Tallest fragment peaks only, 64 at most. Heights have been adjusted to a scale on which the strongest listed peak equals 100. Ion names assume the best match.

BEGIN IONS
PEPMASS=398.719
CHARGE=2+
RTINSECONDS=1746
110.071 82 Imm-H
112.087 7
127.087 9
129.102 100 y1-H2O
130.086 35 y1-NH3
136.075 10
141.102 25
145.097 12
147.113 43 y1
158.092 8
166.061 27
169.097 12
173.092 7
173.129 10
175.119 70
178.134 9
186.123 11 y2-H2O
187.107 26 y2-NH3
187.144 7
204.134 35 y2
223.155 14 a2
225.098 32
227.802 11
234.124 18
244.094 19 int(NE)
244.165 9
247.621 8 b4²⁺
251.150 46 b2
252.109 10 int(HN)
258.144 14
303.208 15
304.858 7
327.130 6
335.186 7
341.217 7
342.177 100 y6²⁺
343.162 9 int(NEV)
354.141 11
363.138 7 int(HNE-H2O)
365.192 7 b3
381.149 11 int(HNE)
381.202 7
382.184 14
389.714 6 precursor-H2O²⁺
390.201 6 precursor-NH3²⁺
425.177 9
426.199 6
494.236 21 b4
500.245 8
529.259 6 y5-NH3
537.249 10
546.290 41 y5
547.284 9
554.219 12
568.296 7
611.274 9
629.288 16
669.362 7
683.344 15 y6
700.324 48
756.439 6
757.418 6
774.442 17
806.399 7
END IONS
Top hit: LHNEVGK, probability 99%
Modifications: none
Elemental formula: C34H57N11O11
Matched intensity: 54%
Bond coverage: 6 of 6
Source protein: ADP-ribosylation factor-binding protein GGA3 (Gga3, Q8BMI3)
Order not shown by the fragments: none

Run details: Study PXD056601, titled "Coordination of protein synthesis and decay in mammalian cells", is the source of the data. The sample analysed here came from Mus musculus. The protease here was trypsin. Which instrument and fragmentation? Orbitrap Exploris 480 and HCD.